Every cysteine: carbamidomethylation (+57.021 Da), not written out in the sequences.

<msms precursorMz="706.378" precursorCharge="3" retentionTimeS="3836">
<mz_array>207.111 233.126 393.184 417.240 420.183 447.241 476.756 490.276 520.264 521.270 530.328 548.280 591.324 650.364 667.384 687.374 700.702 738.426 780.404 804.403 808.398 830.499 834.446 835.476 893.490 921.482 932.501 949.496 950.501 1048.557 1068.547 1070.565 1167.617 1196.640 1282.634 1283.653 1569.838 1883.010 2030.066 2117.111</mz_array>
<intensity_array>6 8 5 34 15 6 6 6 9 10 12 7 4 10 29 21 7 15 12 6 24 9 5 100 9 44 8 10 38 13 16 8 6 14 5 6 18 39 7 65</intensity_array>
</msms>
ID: SFGGAKPYIFVDPAHIAQAK
Conf.: 0.99
Modified residues: none
Formula: C100H149N25O26
Calculated monoisotopic mass: 2116.1106 Da
Bond coverage: 13 of 19
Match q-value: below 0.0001
Observed mass: 2116.112 Da
What each peak is: {"a2": 207.111, "y4": 417.240, "b5": 420.183, "PAHIA internal": 490.276, "PYIF internal": 521.270, "y5": 530.328, "b6": 548.280, "y6-NH3": 650.364, "y6": 667.384, "p-NH3³⁺": 700.702, "y7": 738.426, "a8": 780.404, "b8": 808.398, "y8": 835.476, "a9": 893.490, "b9": 921.482, "y9-H2O": 932.501, "y9": 950.501, "b10": 1068.547, "b11": 1167.617, "y11": 1196.640, "b12": 1282.634, "y14": 1569.838, "y18": 1883.010, "y19": 2030.066, "p": 2117.111}

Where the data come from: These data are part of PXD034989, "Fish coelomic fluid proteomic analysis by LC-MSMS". Protease: trypsin. What were the spectra measured on? timsTOF Pro.